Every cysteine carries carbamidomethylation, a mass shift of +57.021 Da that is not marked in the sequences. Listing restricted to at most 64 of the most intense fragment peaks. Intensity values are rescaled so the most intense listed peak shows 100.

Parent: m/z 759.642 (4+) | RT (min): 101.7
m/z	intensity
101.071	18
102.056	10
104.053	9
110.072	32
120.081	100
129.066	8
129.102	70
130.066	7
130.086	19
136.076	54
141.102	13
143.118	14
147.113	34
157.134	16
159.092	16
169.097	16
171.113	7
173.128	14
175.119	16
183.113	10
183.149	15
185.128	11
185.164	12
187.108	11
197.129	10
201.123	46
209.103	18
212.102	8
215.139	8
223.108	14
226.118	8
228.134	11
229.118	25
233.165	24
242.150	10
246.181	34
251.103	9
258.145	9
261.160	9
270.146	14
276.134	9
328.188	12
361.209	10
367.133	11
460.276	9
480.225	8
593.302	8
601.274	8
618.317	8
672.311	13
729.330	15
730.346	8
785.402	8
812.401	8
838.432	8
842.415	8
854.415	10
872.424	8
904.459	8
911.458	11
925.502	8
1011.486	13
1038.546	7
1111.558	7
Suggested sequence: no reliable match

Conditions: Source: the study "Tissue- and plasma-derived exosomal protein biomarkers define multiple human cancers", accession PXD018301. Species listed for the study: Homo sapiens and Mus musculus. Sample details: strain: Pan02 (pancreatic cancer cell line); material: exosomes from cell culture supernatant; extract: sequential ultracentrifugation, tryptic digest. The protease here was trypsin. These are HCD spectra.